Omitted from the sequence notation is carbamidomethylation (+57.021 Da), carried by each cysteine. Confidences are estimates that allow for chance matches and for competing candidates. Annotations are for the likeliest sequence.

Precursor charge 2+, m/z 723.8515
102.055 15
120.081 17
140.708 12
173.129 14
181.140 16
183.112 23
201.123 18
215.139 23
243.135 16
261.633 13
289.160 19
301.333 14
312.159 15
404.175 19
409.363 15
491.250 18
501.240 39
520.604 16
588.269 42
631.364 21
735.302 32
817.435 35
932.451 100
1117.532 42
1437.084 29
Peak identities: y5 631.364; y7 817.435; y8 932.451; y10 1117.532; b2 201.123; b2-H2O 183.112; a2 173.129; internal-LE-CO 215.139; internal-LE 243.135; E immonium 102.055
Likeliest peptide: LSENADADLEEIK
Assignment confidence: probable
Molecular formula: C60H99N15O26 | Theoretical neutral mass: 1445.6886 Da | Backbone bonds with an ion: 5 of 12 | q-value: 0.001 | Measured neutral mass: 1445.688 Da | Order taken from the database: L1-S2, N4-A5, A7-D8, L9-K13

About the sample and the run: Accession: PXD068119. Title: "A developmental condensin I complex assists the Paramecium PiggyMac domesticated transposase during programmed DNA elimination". Taxon: Paramecium tetraurelia. Cleaved with trypsin. Spectrometer: timsTOF Pro 2.